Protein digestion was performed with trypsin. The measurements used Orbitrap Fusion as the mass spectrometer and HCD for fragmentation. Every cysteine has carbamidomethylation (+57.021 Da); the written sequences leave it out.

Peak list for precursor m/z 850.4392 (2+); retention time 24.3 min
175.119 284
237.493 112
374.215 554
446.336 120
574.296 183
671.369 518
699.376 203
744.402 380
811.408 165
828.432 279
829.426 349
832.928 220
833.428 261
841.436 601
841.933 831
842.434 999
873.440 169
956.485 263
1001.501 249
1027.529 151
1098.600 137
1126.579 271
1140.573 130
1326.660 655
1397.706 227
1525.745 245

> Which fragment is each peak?
* 175.12 = y1
* 374.22 = y3
* 574.30 = y5
* 671.37 = y12 2+
* 699.38 = b7
* 744.40 = y7
* 841.44 = prec-H2O 2+
* 841.93 = prec-NH3 2+
* 842.43 = prec-NH3 2+ iso1
* 873.44 = y8
* 956.49 = b9
* 1001.50 = y9
* 1027.53 = b10
* 1126.58 = b11
* 1140.57 = y10-NH3
* 1326.66 = b13
* 1397.71 = b14
* 1525.75 = b15

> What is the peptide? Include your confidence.
ATGEALRQEAVAEAQR
Match probability: 99%
Lower-ranked matches: none found

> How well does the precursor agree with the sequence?
Computed m/z 850.4397, giving -0.6 ppm error.